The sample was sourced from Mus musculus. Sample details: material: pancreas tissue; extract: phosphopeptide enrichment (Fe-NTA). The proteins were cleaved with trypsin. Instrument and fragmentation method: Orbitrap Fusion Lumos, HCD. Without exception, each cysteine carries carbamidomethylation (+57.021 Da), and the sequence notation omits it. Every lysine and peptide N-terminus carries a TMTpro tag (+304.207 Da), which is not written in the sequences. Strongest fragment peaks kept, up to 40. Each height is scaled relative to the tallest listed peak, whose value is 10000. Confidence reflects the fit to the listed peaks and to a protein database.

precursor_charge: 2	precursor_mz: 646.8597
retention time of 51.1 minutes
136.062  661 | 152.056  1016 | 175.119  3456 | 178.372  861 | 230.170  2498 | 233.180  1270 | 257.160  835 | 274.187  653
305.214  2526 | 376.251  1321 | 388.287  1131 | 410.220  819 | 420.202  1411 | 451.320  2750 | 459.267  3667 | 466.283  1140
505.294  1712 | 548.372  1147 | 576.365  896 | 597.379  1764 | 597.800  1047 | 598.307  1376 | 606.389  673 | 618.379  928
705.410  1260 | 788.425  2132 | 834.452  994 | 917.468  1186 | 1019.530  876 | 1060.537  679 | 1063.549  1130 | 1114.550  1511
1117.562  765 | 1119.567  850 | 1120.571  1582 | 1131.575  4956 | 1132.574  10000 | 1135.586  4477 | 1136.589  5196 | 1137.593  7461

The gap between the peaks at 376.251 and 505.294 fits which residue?
It works out to 129.043, which fits glutamate (E) (residue mass 129.043).

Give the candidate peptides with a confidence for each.
AELSEGQVR 99%

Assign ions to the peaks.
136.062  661 [?] | 152.056  1016 [?] | 175.119  3456 [y1] | 178.372  861 [?] | 230.170  2498 [?] | 233.180  1270 [?] | 257.160  835 [y2-17] | 274.187  653 [y2]
305.214  2526 [cleaved tag] | 376.251  1321 [b1] | 388.287  1131 [?] | 410.220  819 [?] | 420.202  1411 [?] | 451.320  2750 [?] | 459.267  3667 [y4] | 466.283  1140 [?]
505.294  1712 [b2] | 548.372  1147 [?] | 576.365  896 [?] | 597.379  1764 [?] | 597.800  1047 [?] | 598.307  1376 [?] | 606.389  673 [?] | 618.379  928 [b3]
705.410  1260 [b4] | 788.425  2132 [y7] | 834.452  994 [b5] | 917.468  1186 [y8] | 1019.530  876 [b7] | 1060.537  679 [?] | 1063.549  1130 [?] | 1114.550  1511 [?]
1117.562  765 [?] | 1119.567  850 [?] | 1120.571  1582 [?] | 1131.575  4956 [?] | 1132.574  10000 [?] | 1135.586  4477 [?] | 1136.589  5196 [?] | 1137.593  7461 [?]

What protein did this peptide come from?
Tropomyosin 1, alpha (Tpm1, Q8BP43), residues 183 to 191.

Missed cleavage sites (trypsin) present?
None were missed.